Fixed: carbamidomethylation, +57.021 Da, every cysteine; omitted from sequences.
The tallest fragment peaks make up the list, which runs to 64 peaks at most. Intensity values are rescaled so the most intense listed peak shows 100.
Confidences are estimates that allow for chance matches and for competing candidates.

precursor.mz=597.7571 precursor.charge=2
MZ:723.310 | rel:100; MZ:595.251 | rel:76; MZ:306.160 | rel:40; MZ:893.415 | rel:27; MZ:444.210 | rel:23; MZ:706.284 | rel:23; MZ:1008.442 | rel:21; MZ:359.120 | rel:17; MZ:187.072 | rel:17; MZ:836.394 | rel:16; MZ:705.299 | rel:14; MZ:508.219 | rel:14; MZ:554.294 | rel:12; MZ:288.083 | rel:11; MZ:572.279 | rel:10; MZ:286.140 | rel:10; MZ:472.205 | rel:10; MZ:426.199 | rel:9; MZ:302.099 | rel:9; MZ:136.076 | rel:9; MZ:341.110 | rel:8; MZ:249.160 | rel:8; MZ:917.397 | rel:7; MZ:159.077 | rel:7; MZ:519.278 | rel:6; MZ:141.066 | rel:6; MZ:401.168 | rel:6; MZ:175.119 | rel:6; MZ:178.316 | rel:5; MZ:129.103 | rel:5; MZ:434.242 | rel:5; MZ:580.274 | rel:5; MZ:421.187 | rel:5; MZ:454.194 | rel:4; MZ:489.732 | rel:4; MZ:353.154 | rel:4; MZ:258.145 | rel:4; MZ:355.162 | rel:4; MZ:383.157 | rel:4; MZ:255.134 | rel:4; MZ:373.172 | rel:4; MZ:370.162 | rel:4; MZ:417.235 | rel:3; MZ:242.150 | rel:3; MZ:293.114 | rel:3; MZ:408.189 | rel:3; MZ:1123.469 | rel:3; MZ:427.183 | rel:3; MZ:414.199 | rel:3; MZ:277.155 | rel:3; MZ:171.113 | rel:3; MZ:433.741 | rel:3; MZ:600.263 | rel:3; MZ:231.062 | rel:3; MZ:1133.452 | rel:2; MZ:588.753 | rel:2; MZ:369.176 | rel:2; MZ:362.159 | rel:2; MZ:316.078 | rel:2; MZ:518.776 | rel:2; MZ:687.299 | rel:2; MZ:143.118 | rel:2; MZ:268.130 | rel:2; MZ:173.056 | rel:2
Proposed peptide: ADDGLQSSDMR
Confidence: 0.99
Modifications: none
Formula: C45H75N15O21S
Matched intensity: 77%
Precursor neutral mass: 1193.500 Da
Order not fixed by the main ion series: none
Peaks accounted for:
175.119: y1
306.160: y2
421.187: y3
508.219: y4
595.251: y5
723.310: y6
362.159: y6^2
836.394: y7
893.415: y8
1008.442: y9
1123.469: y10
187.072: b2
302.099: b3
359.120: b4
472.205: b5
600.263: b6
687.299: b7
705.299: y6-H2O
706.284: y6-NH3
353.154: y6-H2O^2
341.110: b4-H2O
454.194: b5-H2O
159.077: a2
444.210: a5
588.753: precursor-H2O^2
143.118: internal GL-CO
171.113: internal GL
173.056: internal DG
231.062: internal DD
242.150: internal LQ
286.140: internal DGL
288.083: internal DDG
401.168: internal DDGL
414.199: internal DGLQ

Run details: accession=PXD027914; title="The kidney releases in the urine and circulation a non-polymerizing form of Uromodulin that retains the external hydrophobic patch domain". Species sampled: Homo sapiens. Conditions of this sample: method: Orbitrap Fusion Lumos, trypsin digest, EThcD. The peptides come from proteins digested with trypsin. Fragmented using HCD.